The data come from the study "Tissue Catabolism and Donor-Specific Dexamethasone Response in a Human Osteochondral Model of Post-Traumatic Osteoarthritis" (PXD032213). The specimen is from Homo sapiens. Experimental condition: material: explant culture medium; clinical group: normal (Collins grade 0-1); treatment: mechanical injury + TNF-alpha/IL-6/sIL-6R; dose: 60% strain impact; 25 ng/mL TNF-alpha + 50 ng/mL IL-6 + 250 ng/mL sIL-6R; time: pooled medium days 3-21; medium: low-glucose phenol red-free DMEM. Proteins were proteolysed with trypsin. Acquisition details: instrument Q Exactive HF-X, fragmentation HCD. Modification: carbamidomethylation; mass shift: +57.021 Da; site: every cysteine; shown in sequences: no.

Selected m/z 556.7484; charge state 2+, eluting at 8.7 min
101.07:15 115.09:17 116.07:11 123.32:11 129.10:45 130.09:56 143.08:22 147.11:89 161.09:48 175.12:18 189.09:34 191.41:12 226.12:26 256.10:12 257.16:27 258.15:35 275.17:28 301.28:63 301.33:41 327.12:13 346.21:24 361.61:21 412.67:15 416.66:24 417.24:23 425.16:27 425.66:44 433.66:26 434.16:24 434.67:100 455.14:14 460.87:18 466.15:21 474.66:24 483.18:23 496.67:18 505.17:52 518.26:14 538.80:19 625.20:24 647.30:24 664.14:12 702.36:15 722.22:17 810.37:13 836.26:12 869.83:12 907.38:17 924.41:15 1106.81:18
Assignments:
- 147.11: y1 +K
- 275.17: y2 +Q
- 518.26: y4 +QD
- 647.30: y5 +E
- 810.37: y6 +Y
- 924.41: y7 +N
- 189.09: b2 +TS
- 129.10: y1-H2O
- 130.09: y1-NH3
- 257.16: y2-H2O
- 258.15: y2-NH3
- 907.38: y7-NH3
- 161.09: a2
- 101.07: imm(Q)
Putative IDs:
  TSNYEQDQK (confidence 99%)
Modifications: none
Formula: C45H69N13O20
Calculated monoisotopic mass: 1111.4782 Da
Bonds covered: 6 of 8
From protein: Fibronectin (FN1, P02751)
Location: 389-397
Measured neutral mass: 1111.482 Da
Residues the ladder does not order: T1-S2, Q6-D7